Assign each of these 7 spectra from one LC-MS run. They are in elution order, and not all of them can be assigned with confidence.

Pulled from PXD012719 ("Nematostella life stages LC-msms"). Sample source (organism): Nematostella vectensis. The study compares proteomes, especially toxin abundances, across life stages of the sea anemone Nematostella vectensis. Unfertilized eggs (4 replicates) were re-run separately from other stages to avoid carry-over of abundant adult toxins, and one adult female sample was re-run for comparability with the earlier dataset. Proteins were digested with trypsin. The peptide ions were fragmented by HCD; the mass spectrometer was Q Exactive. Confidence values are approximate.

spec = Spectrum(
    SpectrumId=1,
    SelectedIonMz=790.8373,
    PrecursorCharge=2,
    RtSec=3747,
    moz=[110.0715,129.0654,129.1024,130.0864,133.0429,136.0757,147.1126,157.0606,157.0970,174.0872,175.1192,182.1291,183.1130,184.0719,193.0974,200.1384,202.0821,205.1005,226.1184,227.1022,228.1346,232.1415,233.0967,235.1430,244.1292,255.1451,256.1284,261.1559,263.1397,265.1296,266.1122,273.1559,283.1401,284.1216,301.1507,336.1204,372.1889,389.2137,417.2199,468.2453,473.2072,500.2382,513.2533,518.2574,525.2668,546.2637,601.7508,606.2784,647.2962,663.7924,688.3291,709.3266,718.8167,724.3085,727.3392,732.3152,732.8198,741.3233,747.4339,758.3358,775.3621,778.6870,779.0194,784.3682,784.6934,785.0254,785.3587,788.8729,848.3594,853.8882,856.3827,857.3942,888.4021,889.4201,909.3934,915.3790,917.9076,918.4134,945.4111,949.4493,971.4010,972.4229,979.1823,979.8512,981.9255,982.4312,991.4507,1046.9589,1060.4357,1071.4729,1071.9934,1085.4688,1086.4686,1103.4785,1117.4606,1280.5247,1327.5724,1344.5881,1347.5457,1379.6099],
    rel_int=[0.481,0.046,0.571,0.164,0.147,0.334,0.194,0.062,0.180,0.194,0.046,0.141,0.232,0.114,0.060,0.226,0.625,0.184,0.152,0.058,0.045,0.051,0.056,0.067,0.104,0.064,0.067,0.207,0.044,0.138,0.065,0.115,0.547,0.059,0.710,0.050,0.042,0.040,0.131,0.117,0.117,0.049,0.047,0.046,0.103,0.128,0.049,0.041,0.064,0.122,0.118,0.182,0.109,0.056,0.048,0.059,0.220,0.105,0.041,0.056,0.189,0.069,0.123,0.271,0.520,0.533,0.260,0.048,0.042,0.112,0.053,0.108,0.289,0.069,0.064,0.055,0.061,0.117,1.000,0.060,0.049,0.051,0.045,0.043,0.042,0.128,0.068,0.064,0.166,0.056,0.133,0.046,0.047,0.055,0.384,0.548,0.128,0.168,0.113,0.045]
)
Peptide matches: no peptide assigned

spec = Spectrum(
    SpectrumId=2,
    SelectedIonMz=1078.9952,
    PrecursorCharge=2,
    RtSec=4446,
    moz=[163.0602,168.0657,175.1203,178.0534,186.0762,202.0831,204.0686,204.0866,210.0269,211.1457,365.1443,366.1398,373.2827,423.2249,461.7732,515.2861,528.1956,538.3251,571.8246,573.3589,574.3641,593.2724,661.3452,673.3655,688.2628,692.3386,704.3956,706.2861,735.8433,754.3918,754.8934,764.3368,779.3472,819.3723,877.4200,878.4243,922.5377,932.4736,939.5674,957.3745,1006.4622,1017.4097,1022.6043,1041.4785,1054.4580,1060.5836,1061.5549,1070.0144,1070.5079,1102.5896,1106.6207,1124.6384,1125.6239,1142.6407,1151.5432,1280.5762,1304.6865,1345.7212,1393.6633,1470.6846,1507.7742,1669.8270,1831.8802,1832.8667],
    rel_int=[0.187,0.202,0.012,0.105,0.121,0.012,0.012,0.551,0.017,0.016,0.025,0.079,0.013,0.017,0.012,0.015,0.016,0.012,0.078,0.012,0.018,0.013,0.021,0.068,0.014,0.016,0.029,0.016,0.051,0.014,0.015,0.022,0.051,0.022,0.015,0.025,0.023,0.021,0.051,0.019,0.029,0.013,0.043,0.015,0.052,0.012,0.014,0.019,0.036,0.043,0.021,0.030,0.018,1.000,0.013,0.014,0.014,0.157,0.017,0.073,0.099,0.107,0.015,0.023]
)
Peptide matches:
- SNYVYHIEPDC(+57.02)DLKFEK [moderate]
Interpreted peaks: b2 at 202.0831; b3 at 365.1443; y3 at 423.2249; b6 at 764.3368; b7 at 877.4200; b8 at 1006.4622; p-H2O^2 at 1070.0144; p-H2O^2 iso1 at 1070.5079; y9 at 1151.5432; y10 at 1280.5762; y11 at 1393.6633

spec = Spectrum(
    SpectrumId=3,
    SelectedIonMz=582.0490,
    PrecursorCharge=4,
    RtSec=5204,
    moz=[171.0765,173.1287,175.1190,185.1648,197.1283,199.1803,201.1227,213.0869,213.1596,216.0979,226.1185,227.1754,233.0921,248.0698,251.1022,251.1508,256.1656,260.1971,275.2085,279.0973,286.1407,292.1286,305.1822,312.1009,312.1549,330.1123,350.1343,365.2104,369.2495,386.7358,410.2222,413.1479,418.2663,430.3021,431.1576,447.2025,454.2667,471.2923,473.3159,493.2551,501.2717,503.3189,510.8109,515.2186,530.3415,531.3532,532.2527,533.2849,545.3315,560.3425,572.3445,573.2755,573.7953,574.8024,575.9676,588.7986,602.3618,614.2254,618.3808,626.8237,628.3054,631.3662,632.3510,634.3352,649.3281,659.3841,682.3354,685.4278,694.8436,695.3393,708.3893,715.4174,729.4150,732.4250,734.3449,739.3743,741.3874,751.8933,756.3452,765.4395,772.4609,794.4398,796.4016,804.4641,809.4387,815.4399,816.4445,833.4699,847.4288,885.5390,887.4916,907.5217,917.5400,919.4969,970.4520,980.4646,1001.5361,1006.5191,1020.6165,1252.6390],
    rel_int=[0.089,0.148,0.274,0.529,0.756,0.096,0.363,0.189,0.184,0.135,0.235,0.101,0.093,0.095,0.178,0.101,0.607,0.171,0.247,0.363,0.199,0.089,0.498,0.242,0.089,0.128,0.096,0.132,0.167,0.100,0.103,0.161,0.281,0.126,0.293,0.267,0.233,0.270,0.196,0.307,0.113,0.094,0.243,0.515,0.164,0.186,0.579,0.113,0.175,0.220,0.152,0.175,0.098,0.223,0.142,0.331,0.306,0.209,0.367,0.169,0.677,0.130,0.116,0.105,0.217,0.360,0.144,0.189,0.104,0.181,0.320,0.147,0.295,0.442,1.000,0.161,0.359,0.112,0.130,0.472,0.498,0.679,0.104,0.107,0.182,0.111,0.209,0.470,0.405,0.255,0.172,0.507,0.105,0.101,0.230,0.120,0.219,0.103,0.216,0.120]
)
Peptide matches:
- VYRAEDIPQMDSGFIEGIKR isolated at M+1 [moderate]
Interpreted peaks: y1 at 175.1190; y4 at 473.3159; y13^3 at 493.2551; y5 at 602.3618; y11^2 at 626.8237; y12-NH3^2 at 682.3354; b6 at 734.3449; y13^2 at 739.3743; b7 at 847.4288; y11 at 1252.6390

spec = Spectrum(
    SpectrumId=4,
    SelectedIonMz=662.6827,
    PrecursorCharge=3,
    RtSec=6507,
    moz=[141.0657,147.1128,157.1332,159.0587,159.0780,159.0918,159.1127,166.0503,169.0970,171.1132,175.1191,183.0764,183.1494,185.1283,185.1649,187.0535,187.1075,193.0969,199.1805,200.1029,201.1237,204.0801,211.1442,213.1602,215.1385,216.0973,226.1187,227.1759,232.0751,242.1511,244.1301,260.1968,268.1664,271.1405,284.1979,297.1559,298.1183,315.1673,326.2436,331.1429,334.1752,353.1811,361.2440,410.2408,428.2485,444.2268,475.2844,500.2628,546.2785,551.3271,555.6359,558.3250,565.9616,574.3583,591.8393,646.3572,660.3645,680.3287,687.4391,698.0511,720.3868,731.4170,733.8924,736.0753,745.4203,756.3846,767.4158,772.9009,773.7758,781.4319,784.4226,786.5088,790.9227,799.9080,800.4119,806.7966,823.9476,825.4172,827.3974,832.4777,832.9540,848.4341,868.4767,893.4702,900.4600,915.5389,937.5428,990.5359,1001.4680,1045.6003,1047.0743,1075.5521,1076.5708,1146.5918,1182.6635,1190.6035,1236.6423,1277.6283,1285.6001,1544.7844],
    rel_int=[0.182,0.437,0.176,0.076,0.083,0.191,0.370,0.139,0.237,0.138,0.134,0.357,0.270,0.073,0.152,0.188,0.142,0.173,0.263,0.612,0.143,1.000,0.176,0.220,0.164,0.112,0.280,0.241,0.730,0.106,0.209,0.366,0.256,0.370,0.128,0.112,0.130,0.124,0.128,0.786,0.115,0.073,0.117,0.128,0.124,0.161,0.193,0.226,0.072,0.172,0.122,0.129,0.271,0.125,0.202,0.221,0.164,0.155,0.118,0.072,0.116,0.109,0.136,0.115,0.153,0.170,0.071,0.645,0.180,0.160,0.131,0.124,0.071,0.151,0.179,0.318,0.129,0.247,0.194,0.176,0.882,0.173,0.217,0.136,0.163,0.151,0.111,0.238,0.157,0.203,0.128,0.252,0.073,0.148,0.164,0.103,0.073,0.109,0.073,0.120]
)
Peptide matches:
- AQAAVPAVMAHLGYDVMLK isolated at M+1 [very strong]
Modifications: none; Formula: C89H145N23O24S2
Interpreted peaks: y1 at 147.1128; b2-NH3 at 183.0764; b2 at 200.1029; y2 at 260.1968; b3 at 271.1405; y14^2 at 772.9009; y7 at 825.4172; y17^2 at 893.4702; y9 at 1075.5521; y10 at 1146.5918; y11 at 1277.6283; y14 at 1544.7844

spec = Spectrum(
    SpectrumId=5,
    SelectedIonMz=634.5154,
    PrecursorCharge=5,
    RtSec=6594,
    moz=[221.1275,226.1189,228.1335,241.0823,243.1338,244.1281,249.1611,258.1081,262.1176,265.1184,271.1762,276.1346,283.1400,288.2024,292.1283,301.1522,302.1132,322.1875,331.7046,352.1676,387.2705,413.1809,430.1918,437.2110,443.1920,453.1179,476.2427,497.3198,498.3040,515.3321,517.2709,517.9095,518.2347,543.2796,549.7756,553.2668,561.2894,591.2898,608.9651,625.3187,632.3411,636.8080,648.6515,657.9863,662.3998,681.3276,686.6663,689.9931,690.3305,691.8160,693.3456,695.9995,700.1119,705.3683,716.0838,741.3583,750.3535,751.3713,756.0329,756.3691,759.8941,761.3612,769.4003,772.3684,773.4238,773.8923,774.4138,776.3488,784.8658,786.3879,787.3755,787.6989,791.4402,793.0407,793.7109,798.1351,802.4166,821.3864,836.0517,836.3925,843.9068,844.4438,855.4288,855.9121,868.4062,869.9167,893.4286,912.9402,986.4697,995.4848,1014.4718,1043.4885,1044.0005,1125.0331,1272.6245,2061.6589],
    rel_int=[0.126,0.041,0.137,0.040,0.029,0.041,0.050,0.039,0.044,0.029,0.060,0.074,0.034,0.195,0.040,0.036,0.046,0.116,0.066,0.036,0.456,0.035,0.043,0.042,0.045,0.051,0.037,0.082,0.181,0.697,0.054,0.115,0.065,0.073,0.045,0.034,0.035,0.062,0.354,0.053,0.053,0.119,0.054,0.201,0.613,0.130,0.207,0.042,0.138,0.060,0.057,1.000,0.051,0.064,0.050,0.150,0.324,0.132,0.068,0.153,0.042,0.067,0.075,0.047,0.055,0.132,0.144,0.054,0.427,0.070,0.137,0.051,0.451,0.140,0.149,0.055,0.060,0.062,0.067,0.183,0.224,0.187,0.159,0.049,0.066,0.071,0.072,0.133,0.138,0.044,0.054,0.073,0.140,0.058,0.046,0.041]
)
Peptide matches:
- DGKELPEIIREEHYDFNYQEFQVLR isolated at M+1 [very strong]
Modifications: none; Formula: C143H211N37O45
Interpreted peaks: internal QV at 228.1335; internal EL at 243.1338; internal QE at 258.1081; internal FN at 262.1176; y2-NH3 at 271.1762; internal FQ at 276.1346; b3-H2O at 283.1400; y2 at 288.2024; internal YQ at 292.1283; b3 at 301.1522; y5^2 at 331.7046; y3 at 387.2705; b4 at 430.1918; y4-H2O at 497.3198; y4-NH3 at 498.3040; y4 at 515.3321; b5 at 543.2796; b15^3 at 608.9651; b11-NH3^2 at 632.3411; b16^3 at 657.9863; y5 at 662.3998; b17^3 at 695.9995; b12^2 at 705.3683; b18^3 at 750.3535; b7-H2O at 751.3713; y6-H2O at 773.4238; b13^2 at 773.8923; y6-NH3 at 774.4138; y6 at 791.4402; b19^3 at 793.0407; b20^3 at 836.0517; b20^3 iso1 at 836.3925; b14^2 at 855.4288; b15^2 at 912.9402; b16^2 at 986.4697; b17^2 at 1043.4885; b18^2 at 1125.0331

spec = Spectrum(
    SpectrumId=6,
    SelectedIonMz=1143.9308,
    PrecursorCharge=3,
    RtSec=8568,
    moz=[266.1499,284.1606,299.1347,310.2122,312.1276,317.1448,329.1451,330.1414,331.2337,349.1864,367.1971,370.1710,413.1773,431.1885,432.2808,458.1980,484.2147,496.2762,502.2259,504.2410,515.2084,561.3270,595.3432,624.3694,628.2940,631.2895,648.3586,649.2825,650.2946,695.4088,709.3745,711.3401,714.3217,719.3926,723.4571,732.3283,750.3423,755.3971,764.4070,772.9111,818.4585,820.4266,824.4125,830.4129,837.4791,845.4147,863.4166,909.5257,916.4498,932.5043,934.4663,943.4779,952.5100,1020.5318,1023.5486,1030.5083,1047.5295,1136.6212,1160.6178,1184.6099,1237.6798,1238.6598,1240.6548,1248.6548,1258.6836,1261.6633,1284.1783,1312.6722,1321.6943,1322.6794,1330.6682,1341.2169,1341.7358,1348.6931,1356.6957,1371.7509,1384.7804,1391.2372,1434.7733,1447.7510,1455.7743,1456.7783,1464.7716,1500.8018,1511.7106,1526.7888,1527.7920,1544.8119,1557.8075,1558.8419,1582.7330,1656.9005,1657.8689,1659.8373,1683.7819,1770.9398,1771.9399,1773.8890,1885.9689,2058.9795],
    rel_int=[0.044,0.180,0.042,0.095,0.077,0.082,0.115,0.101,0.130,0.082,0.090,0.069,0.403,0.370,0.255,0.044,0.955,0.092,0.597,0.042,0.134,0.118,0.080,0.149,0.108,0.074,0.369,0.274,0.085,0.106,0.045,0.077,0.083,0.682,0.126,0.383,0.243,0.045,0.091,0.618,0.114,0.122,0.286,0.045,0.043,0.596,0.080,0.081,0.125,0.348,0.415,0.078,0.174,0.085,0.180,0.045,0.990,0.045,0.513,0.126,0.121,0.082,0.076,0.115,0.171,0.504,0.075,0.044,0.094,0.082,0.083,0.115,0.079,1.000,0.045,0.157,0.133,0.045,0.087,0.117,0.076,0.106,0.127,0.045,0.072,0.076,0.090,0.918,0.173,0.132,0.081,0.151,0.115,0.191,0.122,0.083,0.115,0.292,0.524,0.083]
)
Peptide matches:
- (+43.01)-ATNTAFTLAKPVIGEVNDPVSTIDNVASETLAK [moderate]
Interpreted peaks: internal PVS-H2O at 266.1499; internal PVS at 284.1606; internal TNT-H2O at 299.1347; internal PVI at 310.2122; b3-H2O at 312.1276; internal TNT at 317.1448; internal VND at 329.1451; b3 at 330.1414; y3 at 331.2337; b4-H2O at 413.1773; b4 at 431.1885; y4 at 432.2808; b5-H2O at 484.2147; internal PVIGE at 496.2762; b5 at 502.2259; y5 at 561.3270; internal PVIGEV at 595.3432; b6-H2O at 631.2895; y6 at 648.3586; b6 at 649.2825; y7 at 719.3926; b7-H2O at 732.3283; b7 at 750.3423; y15-NH3^2 at 764.4070; y15^2 at 772.9111; y8 at 818.4585; b16-NH3^2 at 820.4266; y16^2 at 830.4129; b8-H2O at 845.4147; b8 at 863.4166; b9-H2O at 916.4498; y9 at 932.5043; b9 at 934.4663; b18^2 at 943.4779; y10-NH3 at 1030.5083; y10 at 1047.5295; y11 at 1160.6178; y23^2 at 1184.6099; b12-H2O at 1240.6548; y24^2 at 1248.6548; b12 at 1258.6836; y12 at 1261.6633; y25^2 at 1284.1783; y13-H2O at 1330.6682; y13 at 1348.6931; b13 at 1371.7509; y27^2 at 1391.2372; y14 at 1447.7510; y28-H2O^2 at 1455.7743; y28^2 at 1464.7716; y15-H2O at 1526.7888; y15-NH3 at 1527.7920; y15 at 1544.8119; b15 at 1557.8075; b16 at 1656.9005; y16 at 1659.8373; b17 at 1770.9398; b17 iso1 at 1771.9399; y17 at 1773.8890; b18 at 1885.9689; y20 at 2058.9795

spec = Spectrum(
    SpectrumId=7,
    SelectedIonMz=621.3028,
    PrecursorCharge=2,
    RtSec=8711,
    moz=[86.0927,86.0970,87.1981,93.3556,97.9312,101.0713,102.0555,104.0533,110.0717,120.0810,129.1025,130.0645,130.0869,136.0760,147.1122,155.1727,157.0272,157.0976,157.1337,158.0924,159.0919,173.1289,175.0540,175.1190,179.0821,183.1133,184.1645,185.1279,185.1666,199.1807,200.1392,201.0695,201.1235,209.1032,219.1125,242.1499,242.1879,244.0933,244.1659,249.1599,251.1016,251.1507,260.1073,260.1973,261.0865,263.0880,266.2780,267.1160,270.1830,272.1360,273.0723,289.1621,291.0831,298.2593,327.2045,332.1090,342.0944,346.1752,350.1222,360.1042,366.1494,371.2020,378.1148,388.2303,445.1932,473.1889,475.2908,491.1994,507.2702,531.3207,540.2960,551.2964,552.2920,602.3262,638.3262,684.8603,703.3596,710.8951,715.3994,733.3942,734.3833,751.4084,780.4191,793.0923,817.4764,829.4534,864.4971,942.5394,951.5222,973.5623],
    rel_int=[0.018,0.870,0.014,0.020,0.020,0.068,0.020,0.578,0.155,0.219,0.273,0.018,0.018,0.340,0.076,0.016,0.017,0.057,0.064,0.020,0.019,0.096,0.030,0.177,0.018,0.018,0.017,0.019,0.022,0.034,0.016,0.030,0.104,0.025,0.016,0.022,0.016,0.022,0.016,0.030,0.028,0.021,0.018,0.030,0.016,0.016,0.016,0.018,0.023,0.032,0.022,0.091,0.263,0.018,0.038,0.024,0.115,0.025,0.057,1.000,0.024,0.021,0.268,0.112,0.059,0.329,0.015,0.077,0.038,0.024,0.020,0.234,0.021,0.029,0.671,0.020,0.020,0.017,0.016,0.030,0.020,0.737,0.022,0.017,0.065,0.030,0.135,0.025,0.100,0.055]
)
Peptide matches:
- (+27.99)-MMSLLSYVNR [strong]
Modifications: formylation on the N-terminus; Formula: C53H88N14O16S2; Precursor mass error: -2.7 ppm
Interpreted peaks: Imm-L/I at 86.0970; Imm-M at 104.0533; Imm-Y at 136.0760; y1-NH3 at 158.0924; internal SL-CO at 173.1289; y1 at 175.1190; internal SL-H2O at 183.1133; internal SL at 201.1235; internal SY at 251.1016; a2 at 263.0880; y2-NH3 at 272.1360; b2-H2O at 273.0723; y2 at 289.1621; b2 at 291.0831; a3 at 350.1222; b3-H2O at 360.1042; y3-NH3 at 371.2020; b3 at 378.1148; y3 at 388.2303; b4-H2O at 473.1889; b4 at 491.1994; y4 at 551.2964; y5 at 638.3262; y6-H2O at 733.3942; y6-NH3 at 734.3833; y6 at 751.4084; y7 at 864.4971; y8 at 951.5222